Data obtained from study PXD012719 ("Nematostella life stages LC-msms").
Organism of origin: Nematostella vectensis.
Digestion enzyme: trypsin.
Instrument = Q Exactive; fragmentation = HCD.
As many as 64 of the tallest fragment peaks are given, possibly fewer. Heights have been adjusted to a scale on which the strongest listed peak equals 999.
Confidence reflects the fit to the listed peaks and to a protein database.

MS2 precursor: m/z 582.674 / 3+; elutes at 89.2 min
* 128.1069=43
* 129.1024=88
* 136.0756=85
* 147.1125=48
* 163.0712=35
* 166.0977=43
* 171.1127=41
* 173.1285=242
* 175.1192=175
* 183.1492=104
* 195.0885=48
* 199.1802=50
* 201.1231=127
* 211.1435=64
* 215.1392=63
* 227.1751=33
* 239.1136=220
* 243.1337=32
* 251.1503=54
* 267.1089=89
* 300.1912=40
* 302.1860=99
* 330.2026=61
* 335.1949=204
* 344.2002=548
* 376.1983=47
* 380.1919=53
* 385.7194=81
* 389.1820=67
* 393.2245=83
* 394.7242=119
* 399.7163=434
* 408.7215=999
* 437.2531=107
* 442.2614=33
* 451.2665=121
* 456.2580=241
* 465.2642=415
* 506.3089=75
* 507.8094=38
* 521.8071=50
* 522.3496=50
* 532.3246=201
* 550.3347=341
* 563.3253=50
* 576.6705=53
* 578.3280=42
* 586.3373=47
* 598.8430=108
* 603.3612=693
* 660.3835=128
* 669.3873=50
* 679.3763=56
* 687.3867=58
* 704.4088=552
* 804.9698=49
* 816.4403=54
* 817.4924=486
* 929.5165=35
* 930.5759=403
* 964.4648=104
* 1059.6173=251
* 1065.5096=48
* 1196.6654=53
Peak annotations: none made
Top hit: unassigned
Neutral mass: 1745.000 Da